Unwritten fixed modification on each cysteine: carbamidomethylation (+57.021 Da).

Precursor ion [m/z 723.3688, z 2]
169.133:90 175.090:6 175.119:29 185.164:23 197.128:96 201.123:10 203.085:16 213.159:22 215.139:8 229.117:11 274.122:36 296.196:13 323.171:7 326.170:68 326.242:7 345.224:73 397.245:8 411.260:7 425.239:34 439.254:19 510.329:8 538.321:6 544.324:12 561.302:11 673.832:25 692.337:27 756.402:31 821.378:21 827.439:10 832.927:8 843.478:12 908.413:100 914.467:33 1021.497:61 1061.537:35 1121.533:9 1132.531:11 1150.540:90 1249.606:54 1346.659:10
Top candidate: VPVEISEMTDGIR
Chance of being right: 0.99
Elemental formula: C61H104N16O22S | Mass error: -0.1 ppm | Matched intensity: 76% | Backbone bonds with an ion: 10 of 12 | Source protein: Heparinase II/III-like C-terminal domain-containing protein (SPO3375, Q5LN37) | Position in protein: 401-413 | Measured neutral mass: 1444.723 Da | Order not shown by the fragments: T9-D10, G11-I12
Ion assignments: 169.133 [a2]; 175.119 [y1]; 197.128 [b2]; 201.123 [int IS]; 229.117 [int VE]; 296.196 [b3]; 326.170 [int PVE]; 345.224 [y3]; 397.245 [a4]; 425.239 [b4]; 439.254 [int PVEI]; 510.329 [a5]; 538.321 [b5]; 561.302 [y5]; 673.832 [y12(2+)]; 692.337 [y6]; 821.378 [y7]; 908.413 [y8]; 1021.497 [y9]; 1132.531 [y10-H2O]; 1150.540 [y10]; 1249.606 [y11]; 1346.659 [y12]

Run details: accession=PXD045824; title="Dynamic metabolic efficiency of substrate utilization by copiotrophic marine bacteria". The study covers Alteromonas macleodii and Ruegeria pomeroyi DSS-3. Recorded for this sample: strain: DSS-3; material: cells; medium: acetate. Digested with trypsin. The instrument used was Orbitrap Fusion.